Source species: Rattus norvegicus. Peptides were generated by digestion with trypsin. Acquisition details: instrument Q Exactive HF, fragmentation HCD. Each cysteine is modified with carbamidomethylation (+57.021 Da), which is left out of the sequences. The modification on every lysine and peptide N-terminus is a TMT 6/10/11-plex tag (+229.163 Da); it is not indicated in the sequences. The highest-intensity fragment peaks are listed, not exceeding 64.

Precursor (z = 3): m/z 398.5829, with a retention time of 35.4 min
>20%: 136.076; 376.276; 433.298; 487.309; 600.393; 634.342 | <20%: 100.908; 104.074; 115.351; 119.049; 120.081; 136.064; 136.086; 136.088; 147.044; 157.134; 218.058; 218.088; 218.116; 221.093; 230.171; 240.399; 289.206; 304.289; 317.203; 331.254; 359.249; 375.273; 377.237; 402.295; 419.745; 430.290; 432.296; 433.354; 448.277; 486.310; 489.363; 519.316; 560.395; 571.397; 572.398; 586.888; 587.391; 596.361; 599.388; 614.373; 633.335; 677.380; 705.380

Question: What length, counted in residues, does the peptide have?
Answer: 7 residues in total.

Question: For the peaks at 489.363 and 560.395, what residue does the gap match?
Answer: The gap is 71.032, which matches alanine (A), residue mass 71.037.

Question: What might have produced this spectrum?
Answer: FAADAIK - almost certain, 99%

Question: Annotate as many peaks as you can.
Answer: 120.08 = imm(F), 230.17 = tag ion, 359.25 = y1-NH3, 376.28 = y1, 377.24 = b1, 448.28 = b2, 489.36 = y2, 519.32 = b3, 560.40 = y3, 634.34 = b4, 677.38 = a5, 705.38 = b5

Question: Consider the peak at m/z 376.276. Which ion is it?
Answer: At m/z 376.276: y1, corresponding to the last residue (K), charge 1+.

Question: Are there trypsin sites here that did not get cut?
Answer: None were missed.